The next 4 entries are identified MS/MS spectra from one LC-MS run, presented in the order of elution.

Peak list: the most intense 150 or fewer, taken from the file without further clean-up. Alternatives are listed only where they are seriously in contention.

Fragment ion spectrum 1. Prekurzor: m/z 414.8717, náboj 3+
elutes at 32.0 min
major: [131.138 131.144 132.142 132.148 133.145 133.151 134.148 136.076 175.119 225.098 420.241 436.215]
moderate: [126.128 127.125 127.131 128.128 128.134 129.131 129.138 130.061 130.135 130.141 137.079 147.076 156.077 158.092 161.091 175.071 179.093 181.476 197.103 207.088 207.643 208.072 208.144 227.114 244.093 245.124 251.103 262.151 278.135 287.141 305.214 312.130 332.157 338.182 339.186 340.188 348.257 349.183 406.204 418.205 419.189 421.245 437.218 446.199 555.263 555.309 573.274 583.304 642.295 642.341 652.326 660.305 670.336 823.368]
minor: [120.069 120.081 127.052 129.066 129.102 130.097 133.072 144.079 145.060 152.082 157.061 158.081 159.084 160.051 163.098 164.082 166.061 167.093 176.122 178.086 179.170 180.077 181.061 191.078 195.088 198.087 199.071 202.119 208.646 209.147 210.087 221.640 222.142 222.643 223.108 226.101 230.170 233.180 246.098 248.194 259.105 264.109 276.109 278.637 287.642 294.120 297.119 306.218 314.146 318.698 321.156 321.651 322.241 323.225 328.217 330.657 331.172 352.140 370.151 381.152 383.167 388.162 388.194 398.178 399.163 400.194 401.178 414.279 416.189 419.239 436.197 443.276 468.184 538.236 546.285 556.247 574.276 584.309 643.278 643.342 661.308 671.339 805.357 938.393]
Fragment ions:
  126.128 tag reporter
  127.125 tag reporter
  127.131 tag reporter
  128.128 tag reporter
  128.134 tag reporter
  129.131 tag reporter
  129.138 tag reporter
  130.135 tag reporter
  130.141 tag reporter
  131.138 tag reporter
  131.144 tag reporter
  132.142 tag reporter
  132.148 tag reporter
  133.145 tag reporter
  133.151 tag reporter
  134.148 tag reporter
  136.076 imm. Y
  137.079 imm. Y 13C
  147.076 int(SS-CO)
  157.061 int(SS-H2O)
  158.092 y1-NH3
  175.071 int(SS)
  175.119 y1
  176.122 y1 13C
  197.103 int(SH-CO)
  207.088 int(SH-H2O)
  223.108 int(YS-CO)
  225.098 int(SH)
  226.101 int(SH) 13C
  245.124 y2-NH3
  251.103 int(YS)
  262.151 y2
  278.135 y5-H2O^2
  278.637 y5-H2O^2 13C
  287.141 y5^2
  287.642 y5^2 13C
  294.120 int(SHS-H2O)
  305.214 cleaved tag
  306.218 cleaved tag 13C
  312.130 int(SHS)
  321.651 y6-H2O^2
  330.657 y6^2
  331.172 y3-H2O
  332.157 y3-NH3
  349.183 y3
  370.151 int(YSH-H2O)
  388.162 int(YSH)
  399.163 int(SHSS)
  418.205 y4-H2O
  419.189 y4-NH3
  420.241 b1
  421.245 b1 13C
  436.215 y4
  437.218 y4 13C
  555.263 y5-H2O
  555.309 a2
  556.247 y5-NH3
  573.274 y5
  574.276 y5 13C
  583.304 b2
  584.309 b2 13C
  642.295 y6-H2O
  642.341 a3
  643.278 y6-NH3
  643.342 a3 13C
  652.326 b3-H2O
  660.305 y6
  661.308 y6 13C
  670.336 b3
  671.339 b3 13C
  805.357 y7-H2O
  823.368 y7
ID: [TMTpro]-DYSHSSSR
P(correct): 0.99
Precursor mass error: -2.3 ppm
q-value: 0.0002
Precursor neutral mass: 1241.593 Da

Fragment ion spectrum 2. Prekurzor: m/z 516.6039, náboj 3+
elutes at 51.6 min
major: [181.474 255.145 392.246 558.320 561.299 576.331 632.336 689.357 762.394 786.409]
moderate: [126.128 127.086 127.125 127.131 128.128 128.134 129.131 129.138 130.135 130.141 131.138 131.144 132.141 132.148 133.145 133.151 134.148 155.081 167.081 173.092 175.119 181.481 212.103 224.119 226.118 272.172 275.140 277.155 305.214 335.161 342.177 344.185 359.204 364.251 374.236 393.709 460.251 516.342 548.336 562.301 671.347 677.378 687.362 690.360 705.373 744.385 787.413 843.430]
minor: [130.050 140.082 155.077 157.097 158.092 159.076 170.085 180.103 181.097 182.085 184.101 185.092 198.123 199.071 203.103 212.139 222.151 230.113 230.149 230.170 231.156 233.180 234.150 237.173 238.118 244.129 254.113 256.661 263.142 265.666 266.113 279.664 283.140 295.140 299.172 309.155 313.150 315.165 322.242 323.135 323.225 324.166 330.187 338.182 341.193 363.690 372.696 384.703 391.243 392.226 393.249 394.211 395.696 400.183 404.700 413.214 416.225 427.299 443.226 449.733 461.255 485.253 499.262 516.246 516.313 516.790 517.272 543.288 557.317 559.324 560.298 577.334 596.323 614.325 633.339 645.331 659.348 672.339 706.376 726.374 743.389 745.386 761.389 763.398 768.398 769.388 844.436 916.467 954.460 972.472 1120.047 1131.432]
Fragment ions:
  126.128 tag reporter
  127.086 int(GP-CO)
  127.125 tag reporter
  127.131 tag reporter
  128.128 tag reporter
  128.134 tag reporter
  129.131 tag reporter
  129.138 tag reporter
  130.135 tag reporter
  130.141 tag reporter
  131.138 tag reporter
  131.144 tag reporter
  132.141 tag reporter
  132.148 tag reporter
  133.145 tag reporter
  133.151 tag reporter
  134.148 tag reporter
  155.081 int(GP)
  157.097 int(PS-CO)
  158.092 y1-NH3
  167.081 int(PS-H2O)
  173.092 int(AT)
  175.119 y1
  180.103 y3^2
  185.092 int(PS)
  203.103 int(TT)
  212.103 int(GPG)
  226.118 int(PGA)
  230.113 int(GAT)
  255.145 y2-NH3
  272.172 y2
  283.140 int(GPGA)
  305.214 cleaved tag
  341.193 y3-H2O
  342.177 y3-NH3
  359.204 y3
  364.251 a1
  384.703 y8-H2O^2
  392.246 b1
  393.249 b1 13C
  393.709 y8^2
  394.211 y8^2 13C
  413.214 y9-H2O^2
  443.226 y4-NH3
  460.251 y4
  461.255 y4 13C
  543.288 y5-H2O
  548.336 a3
  558.320 b3-H2O
  559.324 b3-H2O 13C
  561.299 y5
  562.301 y5 13C
  576.331 b3
  577.334 b3 13C
  614.325 y6-H2O
  632.336 y6
  633.339 y6 13C
  671.347 y7-H2O
  677.378 a4
  687.362 b4-H2O
  689.357 y7
  690.360 y7 13C
  705.373 b4
  706.376 b4 13C
  744.385 b5-H2O
  745.386 b5-H2O 13C
  762.394 b5
  763.398 b5 13C
  768.398 y8-H2O
  769.388 y8-NH3
  786.409 y8
  787.413 y8 13C
  843.430 y9
  844.436 y9 13C
  916.467 b7
  954.460 y10-H2O
  972.472 y10
ID: [TMTpro]-SPSEGPGATTSPR
P(correct): 0.99
Precursor mass error: -0.9 ppm
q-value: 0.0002
Protein: Adenomatous polyposis coli protein (Apc, Q61315)
Protein's organism: Mus musculus
Precursor neutral mass: 1546.790 Da

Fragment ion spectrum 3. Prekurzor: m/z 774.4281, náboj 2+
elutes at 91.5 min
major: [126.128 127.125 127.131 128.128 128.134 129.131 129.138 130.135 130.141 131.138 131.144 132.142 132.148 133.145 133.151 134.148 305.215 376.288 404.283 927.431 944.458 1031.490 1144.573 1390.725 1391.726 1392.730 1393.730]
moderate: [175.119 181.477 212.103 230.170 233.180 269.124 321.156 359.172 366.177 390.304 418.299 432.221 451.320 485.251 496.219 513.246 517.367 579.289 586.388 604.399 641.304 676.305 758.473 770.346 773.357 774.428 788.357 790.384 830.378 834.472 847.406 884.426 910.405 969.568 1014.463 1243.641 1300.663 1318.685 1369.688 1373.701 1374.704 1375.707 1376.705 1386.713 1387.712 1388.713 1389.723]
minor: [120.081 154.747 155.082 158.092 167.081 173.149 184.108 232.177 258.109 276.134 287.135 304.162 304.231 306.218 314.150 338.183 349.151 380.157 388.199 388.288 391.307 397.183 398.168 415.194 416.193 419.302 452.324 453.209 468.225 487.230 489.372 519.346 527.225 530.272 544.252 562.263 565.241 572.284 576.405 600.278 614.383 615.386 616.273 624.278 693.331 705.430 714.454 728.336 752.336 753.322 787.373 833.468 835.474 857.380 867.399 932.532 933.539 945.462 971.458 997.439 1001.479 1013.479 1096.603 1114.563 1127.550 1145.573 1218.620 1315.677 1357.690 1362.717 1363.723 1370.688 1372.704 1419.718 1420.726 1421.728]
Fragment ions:
  120.081 imm. F
  126.128 tag reporter
  127.125 tag reporter
  127.131 tag reporter
  128.128 tag reporter
  128.134 tag reporter
  129.131 tag reporter
  129.138 tag reporter
  130.135 tag reporter
  130.141 tag reporter
  131.138 tag reporter
  131.144 tag reporter
  132.142 tag reporter
  132.148 tag reporter
  133.145 tag reporter
  133.151 tag reporter
  134.148 tag reporter
  158.092 y1-NH3
  175.119 y1
  269.124 int(GPN)
  287.135 y2-NH3
  304.162 y2
  305.215 cleaved tag
  306.218 cleaved tag 13C
  359.172 int(PNF)
  366.177 int(PGPN)
  376.288 a1
  404.283 b1
  415.194 y3-NH3
  416.193 int(GPNF)
  432.221 y3
  487.230 int(PNFQ)
  489.372 a2
  513.246 int(PGPNF)
  517.367 b2
  562.263 y4-NH3
  576.405 a3
  579.289 y4
  586.388 b3-H2O
  604.399 b3
  616.273 int(PNFQE)
  641.304 int(PGPNFQ)
  676.305 y5-NH3
  693.331 y5
  758.473 b5
  774.428 p^2
  790.384 y6
  830.378 y7-NH3
  847.406 y7
  927.431 y8-NH3
  944.458 y8
  945.462 y8 13C
  969.568 b7
  1013.479 y9-H2O
  1014.463 y9-NH3
  1031.490 y9
  1127.550 y10-NH3
  1144.573 y10
  1145.573 y10 13C
ID: [TMTpro]-VISPGPNFQER
P(correct): 0.99
Precursor mass error: -0.8 ppm
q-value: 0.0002
Protein: Palmdelphin (Palmd, Q9JHU2)
Protein's organism: Mus musculus
Precursor neutral mass: 1546.842 Da

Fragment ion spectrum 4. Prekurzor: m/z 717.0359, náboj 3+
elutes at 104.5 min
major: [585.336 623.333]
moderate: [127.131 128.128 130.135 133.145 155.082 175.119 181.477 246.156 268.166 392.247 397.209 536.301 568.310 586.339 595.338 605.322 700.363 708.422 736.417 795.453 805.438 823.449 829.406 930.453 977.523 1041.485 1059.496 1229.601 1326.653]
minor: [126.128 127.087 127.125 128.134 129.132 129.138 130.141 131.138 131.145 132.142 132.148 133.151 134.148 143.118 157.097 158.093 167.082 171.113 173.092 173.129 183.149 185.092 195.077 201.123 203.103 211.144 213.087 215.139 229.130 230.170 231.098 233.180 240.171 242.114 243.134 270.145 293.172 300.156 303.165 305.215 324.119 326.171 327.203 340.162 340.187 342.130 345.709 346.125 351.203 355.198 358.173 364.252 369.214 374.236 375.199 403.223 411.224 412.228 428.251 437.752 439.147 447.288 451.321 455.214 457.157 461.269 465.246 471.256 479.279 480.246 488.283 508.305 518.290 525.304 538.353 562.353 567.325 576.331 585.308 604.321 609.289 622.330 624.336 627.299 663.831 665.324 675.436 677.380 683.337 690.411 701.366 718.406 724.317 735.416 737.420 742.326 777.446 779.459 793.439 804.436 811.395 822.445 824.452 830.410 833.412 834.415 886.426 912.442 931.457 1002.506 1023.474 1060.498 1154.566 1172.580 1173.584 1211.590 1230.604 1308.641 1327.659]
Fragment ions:
  126.128 tag reporter
  127.087 int(PG-CO)
  127.125 tag reporter
  127.131 tag reporter
  128.128 tag reporter
  128.134 tag reporter
  129.132 tag reporter
  129.138 tag reporter
  130.135 tag reporter
  130.141 tag reporter
  131.138 tag reporter
  131.145 tag reporter
  132.142 tag reporter
  132.148 tag reporter
  133.145 tag reporter
  133.151 tag reporter
  134.148 tag reporter
  143.118 int(GL-CO)
  155.082 int(PG)
  157.097 int(SP-CO)
  158.093 y1-NH3
  167.082 int(SP-H2O)
  171.113 int(GL)
  173.129 int(SL-CO)
  175.119 y1
  183.149 int(PL-CO)
  185.092 int(SP)
  201.123 int(SL)
  203.103 int(ET-CO)
  211.144 int(PL)
  213.087 int(DP)
  215.139 int(LE-CO)
  229.130 y2-NH3
  231.098 int(ET)
  242.114 int(SPG)
  243.134 int(LE)
  246.156 y2
  268.166 int(PGL)
  293.172 y5^2
  300.156 int(GLE)
  305.215 cleaved tag
  324.119 int(EDP-H2O)
  326.171 int(DPL)
  340.187 int(PLE)
  342.130 int(EDP)
  346.125 int(TED)
  355.198 int(LSPG)
  358.173 y3-NH3
  364.252 a1
  375.199 y3
  392.247 b1
  397.209 int(PGLE)
  411.224 int(PLEA)
  455.214 int(EDPL)
  461.269 b2-H2O
  471.256 y4-NH3
  479.279 b2
  488.283 y4
  508.305 a3
  518.290 b3-H2O
  536.301 b3
  567.325 y5-H2O
  568.310 y5-NH3
  585.336 y5
  586.339 y5 13C
  595.338 a4
  605.322 b4-H2O
  623.333 b4
  624.336 b4 13C
  627.299 int(PGLETE)
  663.831 y12^2
  683.337 y6-NH3
  700.363 y6
  701.366 y6 13C
  708.422 a5
  736.417 b5
  737.420 b5 13C
  795.453 a6
  805.438 b6-H2O
  811.395 y7-H2O
  823.449 b6
  824.452 b6 13C
  829.406 y7
  830.410 y7 13C
  912.442 y8-H2O
  930.453 y8
  931.457 y8 13C
  977.523 b8
  1041.485 y9-H2O
  1059.496 y9
  1060.498 y9 13C
  1154.566 y10-H2O
  1172.580 y10
  1173.584 y10 13C
  1211.590 y11-H2O
  1229.601 y11
  1230.604 y11 13C
  1308.641 y12-H2O
  1326.653 y12
  1327.659 y12 13C
ID: [TMTpro]-SSGSLSPGLETEDPLEAR
P(correct): 0.99
Precursor mass error: -0.6 ppm
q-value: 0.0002
Protein: 182 kDa tankyrase-1-binding protein (Tnks1bp1, P58871)
Protein's organism: Mus musculus
Precursor neutral mass: 2148.086 Da

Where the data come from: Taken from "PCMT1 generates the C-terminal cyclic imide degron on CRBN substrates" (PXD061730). Species in the dataset: Homo sapiens and Mus musculus. Sample conditions: run type: fraction series; material: hippocampus; tmt channels: wild type and Crbn knockout mice (4 each); fraction: 10. Protein cleavage by trypsin. Which instrument and fragmentation? Orbitrap Eclipse and HCD.